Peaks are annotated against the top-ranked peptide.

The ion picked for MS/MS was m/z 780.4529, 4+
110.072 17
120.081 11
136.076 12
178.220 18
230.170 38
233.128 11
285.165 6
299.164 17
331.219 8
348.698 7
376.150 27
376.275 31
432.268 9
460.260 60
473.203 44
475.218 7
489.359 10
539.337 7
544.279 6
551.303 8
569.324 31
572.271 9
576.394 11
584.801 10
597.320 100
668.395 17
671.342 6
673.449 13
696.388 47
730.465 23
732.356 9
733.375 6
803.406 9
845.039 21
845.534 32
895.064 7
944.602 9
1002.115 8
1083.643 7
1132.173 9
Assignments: 597.320 [b3]; 460.260 [b2]; 696.388 [b4]; 473.203 [internal-PPYD]; 230.170 [tag ion]; 569.324 [a3]; 376.275 [y1]; 376.150 [internal-PYD]; 730.465 [y5]; 668.395 [a4]; 299.164 [b3^2+]; 110.072 [imm H]; 673.449 [y4]; 136.076 [imm Y]; 576.394 [y3]; 584.801 [b8^2+]; 489.359 [y2]; 432.268 [a2]; 572.271 [internal-PPYDV]; 331.219 [b1]; 348.698 [b4^2+]; 475.218 [internal-PYDV]; 671.342 [internal-PPYDVV]
Possible peptides:
#1 (+229.16)-TEHVPPYDVVPSM(+15.99)RPIILVGPSLK(+229.16) (high)
Chemical formula: C138[13C]8H238N32[15N]2O38S | Calculated mass: 3117.7666 Da | Error: +5.1 ppm | Bonds covered: 10 of 23 | Organism: Mus musculus | Observed mass: 3117.782 Da | Residues the ladder does not order: P5-D8, V9-V19

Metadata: The biological material was derived from Mus musculus. Peptides were produced with trypsin as the protease. Instrument: LTQ Orbitrap Elite, HCD.